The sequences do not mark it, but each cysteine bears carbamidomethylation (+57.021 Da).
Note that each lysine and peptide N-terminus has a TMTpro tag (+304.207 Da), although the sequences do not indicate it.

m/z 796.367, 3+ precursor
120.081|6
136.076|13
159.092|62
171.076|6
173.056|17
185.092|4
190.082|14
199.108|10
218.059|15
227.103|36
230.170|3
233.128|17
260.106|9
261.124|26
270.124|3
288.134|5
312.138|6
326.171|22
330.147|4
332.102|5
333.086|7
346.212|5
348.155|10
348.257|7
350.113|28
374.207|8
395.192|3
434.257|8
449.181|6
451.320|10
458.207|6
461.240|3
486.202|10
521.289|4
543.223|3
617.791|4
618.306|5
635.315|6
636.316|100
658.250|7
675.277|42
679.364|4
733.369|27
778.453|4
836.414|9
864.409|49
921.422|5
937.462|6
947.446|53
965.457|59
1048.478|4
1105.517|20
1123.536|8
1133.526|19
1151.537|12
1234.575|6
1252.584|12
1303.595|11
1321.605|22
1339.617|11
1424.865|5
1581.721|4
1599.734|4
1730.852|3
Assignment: ESDPMTWTSPYIPEVCGN, near certain, 99%
Modifications: only the fixed ones
Chemical formula: C98[13C]7H156N22[15N]2O35S2
Monoisotopic mass: 2386.0782 Da
Matched intensity: 88%
Cleavages seen: 14 of 17
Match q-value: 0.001
Protein: Sorbin and SH3 domain-containing protein 2 (Sorbs2, O35413)
Ions assigned:
- b3, 636.316
- Imm-W, 159.092
- b6, 965.457
- b6-18, 947.446
- b5, 864.409
- y6, 675.277
- internal PE, 227.103
- y3, 350.113
- b4, 733.369
- internal PY, 261.124
- b9-18, 1321.605
- internal PEV, 326.171
- b7-18, 1133.526
- y2-17, 173.056
- internal PY-28, 233.128
- internal CG, 218.059
- y2, 190.082
- Imm-Y, 136.076
- b7, 1151.537
- b8, 1252.584
- b9, 1339.617
- internal PEVC, 486.202
- internal SPY, 348.155
- internal PE-28, 199.108
- internal VC, 260.106
- a5, 836.414
- b1, 434.257
- internal PYI, 374.207
- a7, 1123.536
- y6-17, 658.250
- y3-17, 333.086
- y4, 449.181
- b8-18, 1234.575
- internal PMT-18, 312.138
- a6, 937.462
- internal TW, 288.134
- b3-18, 618.306
- y3-18, 332.102
- b11, 1599.734
- b11-18, 1581.721
- b2, 521.289
- internal PMT, 330.147
- internal SP, 185.092
- y9, 1048.478
- internal TW-18, 270.124
- internal SPYI, 461.240
- internal PEVCG, 543.223

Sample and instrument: Species sampled: Rattus norvegicus. Experimental condition: material: hippocampus; time: young adult (8 weeks old at start); tmt mix: ethanol gavage and water gavage rats; fraction: 18. Digest: trypsin. Instrument | Q Exactive HF.